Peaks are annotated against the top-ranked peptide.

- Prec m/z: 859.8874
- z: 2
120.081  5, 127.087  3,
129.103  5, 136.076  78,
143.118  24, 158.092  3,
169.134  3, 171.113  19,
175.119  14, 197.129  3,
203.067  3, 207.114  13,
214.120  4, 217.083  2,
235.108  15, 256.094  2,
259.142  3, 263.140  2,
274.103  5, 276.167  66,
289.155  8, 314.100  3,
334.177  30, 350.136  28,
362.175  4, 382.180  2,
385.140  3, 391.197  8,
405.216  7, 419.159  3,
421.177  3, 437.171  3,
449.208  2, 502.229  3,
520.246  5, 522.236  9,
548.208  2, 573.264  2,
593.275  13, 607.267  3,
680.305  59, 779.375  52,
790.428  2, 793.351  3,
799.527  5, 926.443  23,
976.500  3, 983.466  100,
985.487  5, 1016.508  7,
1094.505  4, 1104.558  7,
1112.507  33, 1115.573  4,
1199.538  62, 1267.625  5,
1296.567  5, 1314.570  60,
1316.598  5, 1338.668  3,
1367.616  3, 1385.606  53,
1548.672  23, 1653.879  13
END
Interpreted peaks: y9 (983.466), imm Y (136.076), y2 (276.167), y11 (1199.538), y12 (1314.570), y6 (680.305), y13 (1385.606), y7 (779.375), y10 (1112.507), b3 (334.177), internal YAD (350.136), a2 (143.118), y8 (926.443), y14 (1548.672), b2 (171.113), internal YA (235.108), y1 (175.119), internal YA-CO (207.114), y5 (593.275), y4 (522.236), y3 (391.197), b4 (405.216), b5 (520.246), internal ADS (274.103), y12-H2O (1296.567), imm F (120.081), y10-H2O (1094.505), internal YADS (437.171), b5-H2O (502.229), y1-NH3 (158.092), internal DS (203.067), y2-NH3 (259.142), internal AMDT (419.159), internal VYAD (449.208), internal ADS-H2O (256.094), internal VY (263.140), internal SE (217.083)
Shortlist: {"AVYADSEGFVSAMDTR": "99%"}
Monoisotopic mass: 1717.7618 Da
Precursor error: -0.9 ppm
Backbone bonds with an ion: 14 of 15
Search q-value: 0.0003

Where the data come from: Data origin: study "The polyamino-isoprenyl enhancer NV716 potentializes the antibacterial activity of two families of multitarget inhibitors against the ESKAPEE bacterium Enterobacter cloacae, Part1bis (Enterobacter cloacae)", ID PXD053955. Sampled organism(s): Enterobacter cloacae. Sample details: strain: ATCC 23355; material: cell lysate; extract: streptavidin enrichment of click-labelled proteins. The digesting enzyme was trypsin. Spectrometer: Q Exactive Plus. Fragment m/z values are singly charged equivalents where a charge could be assigned, and as recorded otherwise.